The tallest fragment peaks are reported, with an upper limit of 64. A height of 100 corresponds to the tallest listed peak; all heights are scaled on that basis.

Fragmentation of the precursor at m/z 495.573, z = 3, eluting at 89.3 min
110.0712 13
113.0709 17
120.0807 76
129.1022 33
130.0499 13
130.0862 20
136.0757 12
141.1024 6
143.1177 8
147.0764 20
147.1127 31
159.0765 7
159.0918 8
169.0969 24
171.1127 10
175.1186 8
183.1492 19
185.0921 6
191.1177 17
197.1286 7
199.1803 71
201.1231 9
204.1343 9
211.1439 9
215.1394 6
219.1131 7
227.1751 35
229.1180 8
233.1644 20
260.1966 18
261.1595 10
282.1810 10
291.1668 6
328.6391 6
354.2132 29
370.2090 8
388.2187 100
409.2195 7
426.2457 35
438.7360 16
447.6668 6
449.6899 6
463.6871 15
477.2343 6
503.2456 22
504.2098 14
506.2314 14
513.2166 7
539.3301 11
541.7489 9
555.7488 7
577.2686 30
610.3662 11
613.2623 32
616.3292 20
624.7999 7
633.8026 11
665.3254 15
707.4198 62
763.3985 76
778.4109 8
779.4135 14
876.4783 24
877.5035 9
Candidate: AFLGQEAGNLADLK plus a calcium ion in place of two protons (+37.947 Da), site not determined [40%]
Neutral mass: 1483.697 Da
Assignments:
120.0807: Imm-F
129.1022: y_1-H2O
147.1127: y_1
130.0862: y_1-NH3
260.1966: y_2
191.1177: a_2
633.8026: y_12^2
624.7999: y_12-H2O^2
219.1131: b_2

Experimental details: The sample was prepared from Bos taurus. Sample details: material: rod outer segment membranes. Proteins were proteolysed with trypsin. Mass spectrometer Orbitrap Exploris 480, fragmentation HCD.